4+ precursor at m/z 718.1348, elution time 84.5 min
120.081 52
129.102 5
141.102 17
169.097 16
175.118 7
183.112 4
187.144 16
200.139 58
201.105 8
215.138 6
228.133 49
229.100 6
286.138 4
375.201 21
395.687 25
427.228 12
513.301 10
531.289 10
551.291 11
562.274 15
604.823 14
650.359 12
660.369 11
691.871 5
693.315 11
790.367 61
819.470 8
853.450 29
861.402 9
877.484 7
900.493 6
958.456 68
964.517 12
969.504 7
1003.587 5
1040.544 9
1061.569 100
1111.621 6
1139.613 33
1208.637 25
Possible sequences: {"TINQIRQDAVKDLGVFIPAPMAQGMR": "90%"}
Molecular formula: C125H209N37O36S2; Error: -0.1 ppm; Explained intensity: 62%; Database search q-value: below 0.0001; Protein's organism: Homo sapiens; Precursor neutral mass: 2868.510 Da; Order taken from the database: T1-I2, N3-D8, K11-D12, L13-I17, A22-M25
Labelled peaks: y1 at 175.118, y5 at 562.274, y6 at 693.315, y7 at 790.367, y7(2+) at 395.687, y8 at 861.402, y9 at 958.456, b2 at 215.138, b8 at 969.504, b9 at 1040.544, b10 at 1139.613, b12(2+) at 691.871, a2 at 187.144, a10 at 1111.621, internal-PA-CO at 141.102, internal-PA at 169.097, internal-IN-CO at 200.139, internal-PM-CO at 201.105, internal-IN at 228.133, internal-PM at 229.100, internal-DAV at 286.138, Imm-F at 120.081

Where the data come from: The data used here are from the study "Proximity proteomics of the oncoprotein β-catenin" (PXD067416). The sample derives from Homo sapiens. Sample details: strain: HEK293T; material: cells, streptavidin pull-down of biotinylated proteins; treatment: biotin; dose: 500 µM biotin; time: 3 h biotin labelling; medium: DMEM with 10% fetal bovine serum. The digest was prepared with trypsin. Spectra were recorded on LTQ Orbitrap Velos using HCD fragmentation.